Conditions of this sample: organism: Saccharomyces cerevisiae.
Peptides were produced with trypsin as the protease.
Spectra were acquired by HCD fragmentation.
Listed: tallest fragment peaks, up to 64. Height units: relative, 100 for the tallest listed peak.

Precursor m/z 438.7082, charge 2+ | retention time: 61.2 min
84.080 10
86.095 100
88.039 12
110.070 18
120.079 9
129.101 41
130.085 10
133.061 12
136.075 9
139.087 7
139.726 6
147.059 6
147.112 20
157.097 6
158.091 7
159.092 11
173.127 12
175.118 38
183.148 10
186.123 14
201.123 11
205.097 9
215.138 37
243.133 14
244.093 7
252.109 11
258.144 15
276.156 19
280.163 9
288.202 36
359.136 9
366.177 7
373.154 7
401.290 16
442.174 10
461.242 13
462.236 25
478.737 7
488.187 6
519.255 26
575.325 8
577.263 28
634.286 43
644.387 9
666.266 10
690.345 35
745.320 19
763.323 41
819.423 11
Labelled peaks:
147.112: y1
276.156: y2
462.236: y3
519.255: y4
634.286: y5
763.323: y6
243.133: b2
129.101: y1-H2O
130.085: y1-NH3
258.144: y2-H2O
745.320: y6-H2O
215.138: a2
359.136: int(DGW)
84.080: Imm-K-NH3
86.095: Imm-L/I
88.039: Imm-D
159.092: Imm-W
Match: IEDGWEK
Chance of being right: 0.99
Close rivals: nothing close
Mods: none
Elemental formula: C39H57N9O14
Calculated monoisotopic mass: 875.4025 Da
Precursor error: -0.7 ppm
Matched intensity: 53%
Observed mass: 875.402 Da